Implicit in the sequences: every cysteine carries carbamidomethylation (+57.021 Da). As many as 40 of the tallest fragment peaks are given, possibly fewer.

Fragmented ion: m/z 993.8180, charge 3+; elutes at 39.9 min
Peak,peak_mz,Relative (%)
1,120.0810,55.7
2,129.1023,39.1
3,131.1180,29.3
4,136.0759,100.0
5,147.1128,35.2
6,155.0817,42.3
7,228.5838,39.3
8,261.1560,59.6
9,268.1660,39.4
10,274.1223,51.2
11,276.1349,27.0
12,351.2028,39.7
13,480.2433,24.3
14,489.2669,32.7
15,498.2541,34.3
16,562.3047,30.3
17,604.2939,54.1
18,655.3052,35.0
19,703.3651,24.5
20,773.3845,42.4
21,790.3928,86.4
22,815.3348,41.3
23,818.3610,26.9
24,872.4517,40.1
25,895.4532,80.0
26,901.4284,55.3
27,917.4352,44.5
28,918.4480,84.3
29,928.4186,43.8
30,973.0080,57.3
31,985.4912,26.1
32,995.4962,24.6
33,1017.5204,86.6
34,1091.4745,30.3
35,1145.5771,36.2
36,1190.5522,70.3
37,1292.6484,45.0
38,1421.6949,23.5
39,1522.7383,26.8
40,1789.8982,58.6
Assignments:
| m/z | ion |
|---|---|
| 120.0810 | immonium F |
| 129.1023 | y1-H2O |
| 136.0759 | immonium Y |
| 147.1128 | y1 |
| 155.0817 | internal PG |
| 261.1560 | y2 |
| 268.1660 | internal PGL |
| 274.1223 | b2 |
| 276.1349 | internal FQ |
| 489.2669 | y4 |
| 498.2541 | internal PGLTE |
| 604.2939 | y5 |
| 703.3651 | y6 |
| 790.3928 | y7 |
| 815.3348 | b8 |
| 895.4532 | y16++ |
| 901.4284 | y8-NH3 |
| 918.4480 | y8 |
| 928.4186 | b9 |
| 1017.5204 | y9 |
| 1091.4745 | b10 |
| 1145.5771 | y10 |
| 1190.5522 | b11 |
| 1292.6484 | y11 |
| 1421.6949 | y12 |
| 1522.7383 | y13 |
| 1789.8982 | y16 |
Proposed peptides:
- LCPDGSGQLYVPGLTEFQVQSVDDINK, confident, 99%
Molecular formula: C130H203N33O45S
Calculated mass: 2978.4332 Da
Mass error: -0.3 ppm
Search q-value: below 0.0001
Source protein: Kinesin-like protein KIFC3 (KIFC3, Q9BVG8)
Protein's organism: Homo sapiens
Precursor neutral mass: 2978.432 Da

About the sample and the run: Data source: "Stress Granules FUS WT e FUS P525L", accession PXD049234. Origin (species): Homo sapiens. The study characterises the protein content of stress granules in a neural human cell model carrying wild-type FUS or the ALS-linked FUS P525L mutant. Stress granules induced by arsenite were immunoprecipitated through GFP-tagged G3BP1, with beads-only controls, in triplicate. Recorded for this sample: material: stress granule immunoprecipitate; genotype: FUS P525L; treatment: anti-GFP pull-down (GFP-G3BP1); stress: sodium arsenite 0.5 mM. Protease used: trypsin. Which instrument and fragmentation? Orbitrap Exploris 480 and HCD.